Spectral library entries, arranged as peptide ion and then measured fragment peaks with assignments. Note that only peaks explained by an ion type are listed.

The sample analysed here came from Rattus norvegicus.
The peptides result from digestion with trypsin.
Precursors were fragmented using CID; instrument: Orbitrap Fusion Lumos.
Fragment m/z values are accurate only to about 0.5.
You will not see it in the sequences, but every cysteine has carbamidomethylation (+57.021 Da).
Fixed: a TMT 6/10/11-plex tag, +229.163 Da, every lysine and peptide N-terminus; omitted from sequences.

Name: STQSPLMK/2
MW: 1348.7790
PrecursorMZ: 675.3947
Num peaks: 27
289.2 4 a1+
317.3 16 b1+
376.2 37 y1+
390.2 4 a2+
400.3 3 b2-H2O+
418.3 12 b2+
507.4 24 y2+
518.3 9 a3+
528.3 4 b3-H2O+
546.3 37 b3+
605.3 13 a4+
615.3 4 b4-H2O+
620.4 8 y3+
633.3 67 b4+
666.5 93 prec-H2O++
717.5 100 y4+
718.4 4 y4+ 13C
786.5 3 y5-H2O+
804.5 56 y5+
843.5 24 b6+
914.6 4 y6-H2O+
915.5 10 y6-NH3+
932.5 19 y6+
974.5 37 b7+
975.5 3 b7+ 13C
1033.6 33 y7+
1034.6 3 y7+ 13C
Confidence: very high, 99%

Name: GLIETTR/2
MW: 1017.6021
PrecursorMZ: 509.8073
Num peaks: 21
158.1 5 y1-NH3+
175.1 20 y1+
276.1 4 y2+
287.2 7 b1+
360.2 6 y3-NH3+
372.3 9 a2+
377.2 62 y3+
400.2 27 b2+
485.4 5 a3+
500.8 47 prec-H2O++
513.3 10 b3+
614.3 7 a4+
619.3 15 y5+
642.4 100 b4+
643.3 4 b4+ 13C
725.4 7 b5-H2O+
732.3 6 y6+
743.4 27 b5+
816.4 4 a6+
826.4 17 b6-H2O+
844.5 31 b6+
Confidence: very high, 99%

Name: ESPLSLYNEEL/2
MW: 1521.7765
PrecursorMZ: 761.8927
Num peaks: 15
359.3 14 b1+
373.1 28 y3-NH3+
446.4 22 b2+
504.2 54 y4+
505.2 16 y4+ 13C
656.4 70 b4+
657.4 35 b4+ 13C
667.2 78 y5+
743.4 56 b5+
780.3 41 y6+
781.5 23 y6+ 13C
838.5 22 b6-H2O+
856.5 100 b6+
1019.6 64 b7+
1133.6 28 b8+
Confidence: very high, 99%

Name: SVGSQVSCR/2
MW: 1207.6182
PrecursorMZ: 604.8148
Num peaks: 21
289.2 8 a1+
317.3 23 b1+
398.2 5 b2-H2O+
405.2 18 y3-NH3+
416.3 17 b2+
422.2 8 y3+
473.3 11 b3+
595.8 100 prec-H2O++
649.3 6 y5+
670.3 6 b5-H2O+
688.3 55 b5+
736.3 9 y6+
759.4 8 a6+
787.4 62 b6+
793.4 46 y7+
856.4 7 b7-H2O+
874.5 35 b7+
892.3 39 y8+
1006.5 7 a8+
1016.5 8 b8-H2O+
1034.5 16 b8+
Confidence: very high, 99%

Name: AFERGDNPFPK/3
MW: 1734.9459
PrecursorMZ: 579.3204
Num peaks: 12
367.2 5 b4++
376.2 15 y1+
453.3 100 b6++
473.3 55 y2+
474.3 7 y2+ 13C
510.4 34 b7++
573.2 34 prec-H2O+++
620.3 7 y3+
632.4 25 b9++
717.5 21 y4+
831.4 30 y5+
832.5 10 y5+ 13C
Confidence: very high, 99%